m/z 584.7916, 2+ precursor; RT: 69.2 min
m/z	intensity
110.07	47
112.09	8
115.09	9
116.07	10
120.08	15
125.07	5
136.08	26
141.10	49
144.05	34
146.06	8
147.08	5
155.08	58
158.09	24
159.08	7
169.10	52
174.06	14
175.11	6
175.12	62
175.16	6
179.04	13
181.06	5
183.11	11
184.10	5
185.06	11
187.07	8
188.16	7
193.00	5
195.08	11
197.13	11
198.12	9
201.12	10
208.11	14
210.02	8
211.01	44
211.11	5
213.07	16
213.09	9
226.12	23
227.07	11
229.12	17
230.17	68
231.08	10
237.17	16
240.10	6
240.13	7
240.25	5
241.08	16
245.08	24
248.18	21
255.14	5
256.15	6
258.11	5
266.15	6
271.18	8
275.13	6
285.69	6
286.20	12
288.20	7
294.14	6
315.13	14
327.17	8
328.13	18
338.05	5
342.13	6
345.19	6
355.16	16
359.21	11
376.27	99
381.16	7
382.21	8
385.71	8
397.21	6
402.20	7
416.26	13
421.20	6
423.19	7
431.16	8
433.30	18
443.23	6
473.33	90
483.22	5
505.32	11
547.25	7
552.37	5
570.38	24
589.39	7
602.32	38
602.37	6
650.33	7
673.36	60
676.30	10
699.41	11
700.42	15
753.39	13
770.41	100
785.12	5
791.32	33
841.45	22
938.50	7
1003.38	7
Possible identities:
1. (+42.01)-MGPAPAGEQLR [0.99]
PTMs: acetylation on the N-terminus
Formula: C49H81N15O16S
Precursor error: -1.7 ppm
Matched intensity: 31%
Bonds covered: 9 of 10
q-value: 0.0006
From protein: Nucleolar protein 6 (NOL6, Q9H6R4)
Residues: 1-11
Fragment matches:
Imm-R-17 112.09
a1 146.06
y1-17 158.09
b1 174.06
y1 175.12
b2-18 213.07
GPA internal 226.12
b2 231.08
AGE-18 internal 240.10
APA internal 240.13
AGE internal 258.11
PAP internal 266.15
y2-17 271.18
y2 288.20
GEQ internal 315.13
b3 328.13
PAGE internal 355.16
b4-18 381.16
y7(2+) 385.71
y3 416.26
PAGEQ internal 483.22
y5 602.32
y6 673.36
y7-17 753.39
y7 770.41
y8 841.45
y9 938.50

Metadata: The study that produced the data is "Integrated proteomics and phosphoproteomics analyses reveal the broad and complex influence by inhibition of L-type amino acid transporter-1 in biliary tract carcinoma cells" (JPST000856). Sample from Homo sapiens. Sample details: strain: KKU-213; material: biliary tract cancer cells; extract: whole proteome. The protease here was trypsin. The mass spectrometer was Q Exactive.